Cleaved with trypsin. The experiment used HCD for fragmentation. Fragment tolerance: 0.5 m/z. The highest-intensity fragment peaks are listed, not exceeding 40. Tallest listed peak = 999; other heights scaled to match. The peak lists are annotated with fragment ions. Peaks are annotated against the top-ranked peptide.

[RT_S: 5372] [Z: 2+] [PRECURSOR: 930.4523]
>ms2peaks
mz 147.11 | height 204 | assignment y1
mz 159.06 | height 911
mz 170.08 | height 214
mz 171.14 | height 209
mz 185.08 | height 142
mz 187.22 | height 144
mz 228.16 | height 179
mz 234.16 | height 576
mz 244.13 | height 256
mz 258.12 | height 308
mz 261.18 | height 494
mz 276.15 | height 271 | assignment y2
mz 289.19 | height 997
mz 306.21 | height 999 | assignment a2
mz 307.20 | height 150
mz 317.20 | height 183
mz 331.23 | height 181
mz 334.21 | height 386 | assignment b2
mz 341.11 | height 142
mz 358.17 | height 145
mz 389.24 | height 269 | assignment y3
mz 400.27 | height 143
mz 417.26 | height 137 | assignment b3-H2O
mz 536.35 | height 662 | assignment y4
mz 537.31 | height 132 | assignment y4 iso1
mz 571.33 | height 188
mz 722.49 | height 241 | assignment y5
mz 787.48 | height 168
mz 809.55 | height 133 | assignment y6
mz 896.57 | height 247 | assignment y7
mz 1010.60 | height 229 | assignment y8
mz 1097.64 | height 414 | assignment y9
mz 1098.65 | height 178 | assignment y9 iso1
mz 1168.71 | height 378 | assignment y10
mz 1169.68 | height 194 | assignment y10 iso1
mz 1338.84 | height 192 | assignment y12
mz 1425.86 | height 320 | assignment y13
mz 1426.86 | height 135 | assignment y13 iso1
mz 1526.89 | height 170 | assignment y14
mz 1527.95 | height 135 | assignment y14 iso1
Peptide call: WFTSGLASNSSWFLEK
P(correct): 99%
Modified residues: none
Molecular formula: C88H122N20O25
Explained intensity: 51%
Backbone bonds with an ion: 13 of 15
Precursor neutral mass: 1858.890 Da
Order not shown by the fragments: W1-F2, G5-L6